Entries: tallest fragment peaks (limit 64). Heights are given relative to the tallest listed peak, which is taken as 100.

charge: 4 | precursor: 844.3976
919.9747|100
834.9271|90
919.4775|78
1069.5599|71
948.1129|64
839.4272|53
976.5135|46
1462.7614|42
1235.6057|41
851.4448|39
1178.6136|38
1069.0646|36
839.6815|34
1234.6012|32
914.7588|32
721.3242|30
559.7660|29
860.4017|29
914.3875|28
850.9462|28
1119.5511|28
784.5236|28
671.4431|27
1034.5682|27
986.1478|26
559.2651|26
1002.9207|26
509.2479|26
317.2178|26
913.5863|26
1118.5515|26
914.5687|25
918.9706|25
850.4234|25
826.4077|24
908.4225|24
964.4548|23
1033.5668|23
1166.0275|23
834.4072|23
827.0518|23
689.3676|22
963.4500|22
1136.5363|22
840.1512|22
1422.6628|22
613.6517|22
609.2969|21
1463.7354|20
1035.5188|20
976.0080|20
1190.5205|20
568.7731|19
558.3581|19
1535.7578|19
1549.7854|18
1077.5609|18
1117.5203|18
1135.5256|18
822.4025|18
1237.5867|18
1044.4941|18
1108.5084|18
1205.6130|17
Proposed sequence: FGTNITYVVIGDGRDEEHAANQHNMPFWR
ID confidence: 0.60
Also possible: none of these (0.40)
Measured neutral mass: 3373.561 Da
Annotated peaks: 827.0518 = y21(3+), 840.1512 = precursor-NH3(4+), 948.1129 = y24(3+), 1190.5205 = y20(2+)

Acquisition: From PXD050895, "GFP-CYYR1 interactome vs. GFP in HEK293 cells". Sampled organism(s): Homo sapiens. GFP-Trap pull-down from transfected HEK293 lysates, on-bead trypsin/LysC digestion, C18 StageTip desalting; nanoLC (50 cm C18, 91 min gradient) on Q Exactive HF-X, data-dependent top-20 HCD, label-free quantification. Conditions of this sample: strain: HEK293; material: cell lysate; extract: GFP-Trap affinity pull-down. The peptides come from proteins digested with trypsin. Spectra from Q Exactive HF-X, fragmentation method HCD.